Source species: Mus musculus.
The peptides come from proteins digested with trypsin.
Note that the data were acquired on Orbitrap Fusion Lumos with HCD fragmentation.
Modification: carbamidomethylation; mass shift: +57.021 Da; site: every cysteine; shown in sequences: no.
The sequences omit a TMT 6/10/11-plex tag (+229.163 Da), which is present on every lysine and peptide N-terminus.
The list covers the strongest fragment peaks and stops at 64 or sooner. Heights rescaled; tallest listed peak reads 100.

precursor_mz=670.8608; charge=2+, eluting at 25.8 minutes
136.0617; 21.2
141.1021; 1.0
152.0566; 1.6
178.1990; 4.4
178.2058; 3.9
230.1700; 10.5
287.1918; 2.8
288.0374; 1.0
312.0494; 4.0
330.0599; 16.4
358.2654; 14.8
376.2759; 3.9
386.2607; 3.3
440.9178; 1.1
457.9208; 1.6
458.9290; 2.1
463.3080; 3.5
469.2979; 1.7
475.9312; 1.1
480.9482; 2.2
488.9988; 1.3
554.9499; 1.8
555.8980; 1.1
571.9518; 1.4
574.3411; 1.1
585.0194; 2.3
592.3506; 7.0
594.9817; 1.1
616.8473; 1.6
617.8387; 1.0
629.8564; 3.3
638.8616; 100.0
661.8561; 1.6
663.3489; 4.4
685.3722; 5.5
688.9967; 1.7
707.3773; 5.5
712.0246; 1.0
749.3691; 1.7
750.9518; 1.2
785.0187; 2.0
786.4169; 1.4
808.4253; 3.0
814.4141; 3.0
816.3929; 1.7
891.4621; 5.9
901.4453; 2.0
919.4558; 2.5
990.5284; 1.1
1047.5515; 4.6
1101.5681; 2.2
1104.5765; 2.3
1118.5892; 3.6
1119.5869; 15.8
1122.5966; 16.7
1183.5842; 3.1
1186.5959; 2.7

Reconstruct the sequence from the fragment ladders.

The precursor at m/z 670.8608 with charge 2+ has a neutral mass of 1339.707 Da.

y ladder, starting at 19.018 for water plus a proton, read from the C-terminus:
y1 376.2759: +357.2581 = K(+229.16)
y2 463.3080: +87.0321 = S
y3 592.3506: +129.0426 = E
y4 707.3773: +115.0267 = D
y5 808.4253: +101.0480 = T
MH+ - last y ion: 532.29 = a mass that would fit M(+15.99) + R, after taking off the terminal +229.16

b fragments, read from the N-terminus, starting with one proton (1.007):
b1 287.1918: +286.1845 = G with the terminal +229.16
b2 386.2607: +99.0689 = V
b 749.3691: +363.1084 = residues not identified by this step
MH+ minus water minus the last b ion: 573.33 = residues not identified by this step

Given the precursor mass, the b ion at 386.2607 and the y ion at 808.4253 break bonds that are 147.04 apart: M(+15.99)

The peptide GVM[+15.9949]TDESK is the match, with a theoretical mass of 1339.706 Da.

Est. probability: 99%
Fragment ions: 376.2759 [y1 +K]; 463.3080 [y2 +S]; 592.3506 [y3 +E]; 707.3773 [y4 +D]; 808.4253 [y5 +T]; 287.1918 [b1 +G]; 386.2607 [b2 +V]; 749.3691 [b5 +M[+15.9949]TD]; 574.3411 [y3-H2O]; 891.4621 [y6-CH4SO]; 990.5284 [y7-CH4SO]; 469.2979 [b3-CH4SO]; 685.3722 [b5-CH4SO]; 814.4141 [b6-CH4SO]; 901.4453 [b7-CH4SO]; 358.2654 [a2]; 638.8616 [parent-CH4SO++]; 661.8561 [parent-H2O++]; 230.1700 [tag ion]